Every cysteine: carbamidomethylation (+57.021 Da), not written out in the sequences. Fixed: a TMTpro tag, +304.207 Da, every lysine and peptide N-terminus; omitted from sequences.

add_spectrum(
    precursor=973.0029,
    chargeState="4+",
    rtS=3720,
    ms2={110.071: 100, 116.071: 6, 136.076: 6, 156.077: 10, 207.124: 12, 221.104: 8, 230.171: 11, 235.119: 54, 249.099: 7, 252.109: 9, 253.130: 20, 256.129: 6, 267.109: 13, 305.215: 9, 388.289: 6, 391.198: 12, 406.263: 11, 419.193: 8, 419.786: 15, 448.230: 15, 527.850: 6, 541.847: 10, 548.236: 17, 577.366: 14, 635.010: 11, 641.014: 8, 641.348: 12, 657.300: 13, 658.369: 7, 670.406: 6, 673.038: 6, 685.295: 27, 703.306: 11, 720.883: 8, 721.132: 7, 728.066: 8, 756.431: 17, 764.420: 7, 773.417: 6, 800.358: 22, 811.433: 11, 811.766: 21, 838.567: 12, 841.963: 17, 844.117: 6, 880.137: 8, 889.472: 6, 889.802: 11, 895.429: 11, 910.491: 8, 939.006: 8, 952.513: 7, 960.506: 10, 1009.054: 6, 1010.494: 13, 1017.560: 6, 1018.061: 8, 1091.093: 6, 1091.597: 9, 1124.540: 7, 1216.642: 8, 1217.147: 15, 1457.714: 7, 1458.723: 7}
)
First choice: TKPFAWGDGNHTLFHNPHVNPLPTGYEHP
Confidence: 99%
Molecular formula: C168[13C]14H260N44[15N]4O47
Calculated monoisotopic mass: 3887.9782 Da
Share of listed intensity explained: 80%
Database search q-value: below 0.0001
Taxon: Mus musculus
Order taken from the database: P3-F4, G7-D8, G9-N10, P17-H18, P21-L22, T24-E27
Identified fragments: immonium H = 110.071; y1 = 116.071; immonium Y = 136.076; y2-H2O = 235.119; internal-EH-H2O = 249.099; internal-NH = 252.109; y2 = 253.130; internal-PTG = 256.129; internal-EH = 267.109; intact tag = 305.215; b1 = 406.263; internal-PTGY = 419.193; b2(2+) = 419.786; internal-NPHV = 448.230; b4(2+) = 541.847; internal-PTGYE = 548.236; b5(2+) = 577.366; b12(3+) = 641.014; b12(3+)+i = 641.348; internal-PHVNPL = 658.369; b6(2+) = 670.406; y6-H2O = 685.295; y6 = 703.306; b8(2+) = 756.431; b15(3+) = 773.417; y7 = 800.358; b16(3+) = 811.433; b16(3+)+i = 811.766; b2 = 838.567; b10(2+) = 841.963; b18(3+) = 889.472; b18(3+)+i = 889.802; y8-H2O = 895.429; b11(2+) = 910.491; b20(3+) = 960.506; b13-NH3(2+) = 1009.054; y9 = 1010.494; b13(2+) = 1017.560; b13(2+)+i = 1018.061; b14(2+) = 1091.093; b14(2+)+i = 1091.597; y10 = 1124.540; b16(2+) = 1216.642; b16(2+)+i = 1217.147; y13 = 1457.714; y13+i = 1458.723

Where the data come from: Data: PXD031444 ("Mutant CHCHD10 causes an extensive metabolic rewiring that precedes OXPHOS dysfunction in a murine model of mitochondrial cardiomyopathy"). The origin of the sample is Mus musculus. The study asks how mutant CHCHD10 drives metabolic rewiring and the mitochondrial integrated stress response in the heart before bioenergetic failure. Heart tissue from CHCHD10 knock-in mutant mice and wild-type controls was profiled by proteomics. The digesting enzyme was trypsin. Fragmentation was carried out by HCD, with Orbitrap Fusion Lumos as the instrument.